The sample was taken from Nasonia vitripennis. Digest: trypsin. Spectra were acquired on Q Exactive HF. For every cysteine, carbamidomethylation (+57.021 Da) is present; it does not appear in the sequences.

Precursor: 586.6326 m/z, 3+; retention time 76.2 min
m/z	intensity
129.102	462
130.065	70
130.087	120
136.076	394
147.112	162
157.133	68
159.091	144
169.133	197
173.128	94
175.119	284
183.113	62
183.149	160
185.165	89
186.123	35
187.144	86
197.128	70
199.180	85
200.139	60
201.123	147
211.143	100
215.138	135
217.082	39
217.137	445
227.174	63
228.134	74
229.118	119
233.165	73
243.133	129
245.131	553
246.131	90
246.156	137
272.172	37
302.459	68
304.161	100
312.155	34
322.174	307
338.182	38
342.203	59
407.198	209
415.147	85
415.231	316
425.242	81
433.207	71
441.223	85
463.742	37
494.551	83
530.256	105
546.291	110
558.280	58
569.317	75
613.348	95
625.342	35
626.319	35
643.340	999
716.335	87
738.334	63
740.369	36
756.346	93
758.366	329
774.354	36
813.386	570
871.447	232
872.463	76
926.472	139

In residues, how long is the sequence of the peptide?
The peptide is 15 residues long.

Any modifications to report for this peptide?
Negative.

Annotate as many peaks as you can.
175.119 is y1, 215.138 is a2, 243.133 is b2, 304.161 is y2, 322.174 is y5(2+), 342.203 is b3, 425.242 is b4-H2O, 433.207 is y3, 546.291 is y4, 558.280 is b5, 625.342 is y5-H2O, 626.319 is y5-NH3, 643.340 is y5, 740.369 is y6-H2O, 756.346 is b7-H2O, 758.366 is y6, 774.354 is b7, 871.447 is y7

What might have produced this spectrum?
ELVTDESIIDPIEER (0.99)
Likely also present: IMLPWDPNGK, charge 2, m/z 585.80; its peaks: 147.112 is y1, 245.131 is b2, 415.231 is y4, 530.256 is y5, 716.335 is y6, 813.386 is y7, 926.472 is y8